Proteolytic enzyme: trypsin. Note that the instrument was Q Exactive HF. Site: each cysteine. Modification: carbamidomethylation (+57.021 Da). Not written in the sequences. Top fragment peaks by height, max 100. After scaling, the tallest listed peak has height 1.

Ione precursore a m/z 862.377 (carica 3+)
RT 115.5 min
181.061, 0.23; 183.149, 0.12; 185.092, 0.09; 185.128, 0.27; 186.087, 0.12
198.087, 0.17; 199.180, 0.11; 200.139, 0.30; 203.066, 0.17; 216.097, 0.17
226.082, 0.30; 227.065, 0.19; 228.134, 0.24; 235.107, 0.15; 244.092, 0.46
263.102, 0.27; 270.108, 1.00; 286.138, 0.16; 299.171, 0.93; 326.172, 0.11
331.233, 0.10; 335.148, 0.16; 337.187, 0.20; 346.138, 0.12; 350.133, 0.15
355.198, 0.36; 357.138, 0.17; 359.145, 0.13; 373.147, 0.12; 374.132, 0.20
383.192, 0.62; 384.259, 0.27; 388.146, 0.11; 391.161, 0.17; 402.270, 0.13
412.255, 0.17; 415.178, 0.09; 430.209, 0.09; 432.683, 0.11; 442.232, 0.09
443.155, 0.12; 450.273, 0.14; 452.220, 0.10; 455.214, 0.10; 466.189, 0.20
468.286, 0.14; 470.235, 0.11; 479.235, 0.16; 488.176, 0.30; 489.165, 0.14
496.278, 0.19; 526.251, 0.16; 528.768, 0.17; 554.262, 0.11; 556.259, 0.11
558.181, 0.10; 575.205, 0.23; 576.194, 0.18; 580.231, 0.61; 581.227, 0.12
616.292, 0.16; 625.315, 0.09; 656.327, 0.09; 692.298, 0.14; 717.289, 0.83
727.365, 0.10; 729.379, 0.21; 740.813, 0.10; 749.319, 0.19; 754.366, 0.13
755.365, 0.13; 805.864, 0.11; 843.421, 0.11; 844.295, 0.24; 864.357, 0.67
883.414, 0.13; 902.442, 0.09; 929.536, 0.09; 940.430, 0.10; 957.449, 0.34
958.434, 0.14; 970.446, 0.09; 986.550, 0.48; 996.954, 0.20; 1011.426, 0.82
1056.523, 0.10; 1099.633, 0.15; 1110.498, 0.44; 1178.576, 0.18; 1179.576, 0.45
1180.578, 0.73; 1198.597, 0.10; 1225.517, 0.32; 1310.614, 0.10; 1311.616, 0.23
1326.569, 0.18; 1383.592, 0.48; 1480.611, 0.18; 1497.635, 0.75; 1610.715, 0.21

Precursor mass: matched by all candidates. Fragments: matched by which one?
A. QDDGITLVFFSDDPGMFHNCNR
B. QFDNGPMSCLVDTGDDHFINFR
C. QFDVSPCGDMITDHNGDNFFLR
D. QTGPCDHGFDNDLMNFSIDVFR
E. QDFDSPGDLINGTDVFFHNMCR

Option: E; peptide: QDFDSPGDLINGTDVFFHNMCR. b and y ions matched in the spectrum: 1 for A, 1 for B, 1 for C, 1 for D and 20 for E.

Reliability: 0.99
Explained peaks: internal PGD (270.11); y5 (717.29); y7 (1011.43); y12 (1497.64); y6 (864.36); internal PGDL (383.19); y4 (580.23); y11 (1383.59); b2 (244.09); y8 (1110.50); y9 (1225.52); b4-18 (488.18); b2-18 (226.08); internal IN-28 (200.14); internal DF (263.10); internal IN (228.13); b5-18 (575.21); y13 (1610.72); y17^2+ (996.95); y3 (466.19); b3-17 (374.13); internal PGDLI (496.28); b2-17 (227.07); y12^2+ (749.32); b5-17 (576.19); y10 (1326.57); y12-17 (1480.61); internal DS (203.07); a2 (216.10); b3 (391.16); internal DSPG (357.14); y2 (335.15); internal GDL (286.14); internal DF-28 (235.11); internal FDS (350.13); y11^2+ (692.30); b4-17 (489.17); y5^2+ (359.15); b3-18 (373.15); y13^2+ (805.86); internal NGTD (388.15); y6^2+ (432.68); y12-17^2+ (740.81); internal SP (185.09)